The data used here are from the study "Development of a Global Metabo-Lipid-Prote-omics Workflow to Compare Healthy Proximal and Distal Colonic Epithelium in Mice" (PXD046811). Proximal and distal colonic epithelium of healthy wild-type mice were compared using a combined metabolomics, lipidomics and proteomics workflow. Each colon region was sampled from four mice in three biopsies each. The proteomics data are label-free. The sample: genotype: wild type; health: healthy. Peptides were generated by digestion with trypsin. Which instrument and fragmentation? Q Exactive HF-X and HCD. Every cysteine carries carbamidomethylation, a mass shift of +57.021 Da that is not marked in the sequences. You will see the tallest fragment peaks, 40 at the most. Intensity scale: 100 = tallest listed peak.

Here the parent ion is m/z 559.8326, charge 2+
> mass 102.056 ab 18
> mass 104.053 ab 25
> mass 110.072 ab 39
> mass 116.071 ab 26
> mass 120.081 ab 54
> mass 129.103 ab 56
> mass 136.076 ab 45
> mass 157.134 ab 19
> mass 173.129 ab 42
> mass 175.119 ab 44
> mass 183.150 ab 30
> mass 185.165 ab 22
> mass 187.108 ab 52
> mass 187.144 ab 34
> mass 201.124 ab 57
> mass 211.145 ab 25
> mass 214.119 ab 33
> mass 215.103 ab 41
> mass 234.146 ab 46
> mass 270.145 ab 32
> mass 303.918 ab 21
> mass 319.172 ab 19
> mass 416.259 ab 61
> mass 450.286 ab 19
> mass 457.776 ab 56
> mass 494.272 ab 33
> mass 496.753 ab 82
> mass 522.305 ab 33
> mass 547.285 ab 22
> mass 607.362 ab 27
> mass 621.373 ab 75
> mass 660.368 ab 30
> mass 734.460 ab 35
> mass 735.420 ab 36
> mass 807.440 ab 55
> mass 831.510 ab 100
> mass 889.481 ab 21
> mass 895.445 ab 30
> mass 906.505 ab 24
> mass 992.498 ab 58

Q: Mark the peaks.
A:
y1	175.119
y4	522.305
y5	621.373
y6	734.460
y7	831.510
y7 2+	416.259
b2	187.108
y8-H2O 2+	457.776
b3-H2O	270.145
immonium F	120.081

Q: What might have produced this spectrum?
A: VSTPIVSFIR
Chance of being right: 99%

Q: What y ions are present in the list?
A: y1, y4, y5, y6 and y7.